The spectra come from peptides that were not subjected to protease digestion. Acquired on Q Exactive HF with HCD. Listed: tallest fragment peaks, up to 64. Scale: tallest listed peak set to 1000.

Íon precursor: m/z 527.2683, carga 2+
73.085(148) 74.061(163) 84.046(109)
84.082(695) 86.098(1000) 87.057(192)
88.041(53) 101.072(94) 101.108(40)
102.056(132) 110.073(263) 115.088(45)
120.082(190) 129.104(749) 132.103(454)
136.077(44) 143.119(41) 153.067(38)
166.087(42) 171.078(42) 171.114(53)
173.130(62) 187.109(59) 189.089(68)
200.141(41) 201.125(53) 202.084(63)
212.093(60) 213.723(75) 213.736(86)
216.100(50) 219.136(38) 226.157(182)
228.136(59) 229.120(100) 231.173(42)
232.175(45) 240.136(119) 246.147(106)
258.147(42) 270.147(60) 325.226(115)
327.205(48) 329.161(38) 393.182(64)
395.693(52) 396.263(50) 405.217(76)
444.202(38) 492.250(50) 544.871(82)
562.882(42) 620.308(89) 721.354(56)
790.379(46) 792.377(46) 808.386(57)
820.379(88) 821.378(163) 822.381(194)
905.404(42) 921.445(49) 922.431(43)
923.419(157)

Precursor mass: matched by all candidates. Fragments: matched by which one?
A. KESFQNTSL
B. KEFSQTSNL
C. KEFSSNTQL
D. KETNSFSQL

B

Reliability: 0.99
Peaks accounted for: {"132.103": "y1 +L", "246.147": "y2 +N", "258.147": "b2 +KE", "405.217": "b3 +F", "492.250": "b4 +S", "620.308": "b5 +Q", "721.354": "b6 +T", "808.386": "b7 +S", "922.431": "b8 +N", "228.136": "y2-H2O", "229.120": "y2-NH3", "240.136": "b2-H2O", "790.379": "b7-H2O", "395.693": "b7-H2O++", "905.404": "b8-NH3", "101.108": "a1", "74.061": "immonium T", "84.046": "immonium E-H2O", "84.082": "immonium K-NH3", "86.098": "immonium L/I", "87.057": "immonium N", "101.072": "immonium Q", "102.056": "immonium E", "120.082": "immonium F"}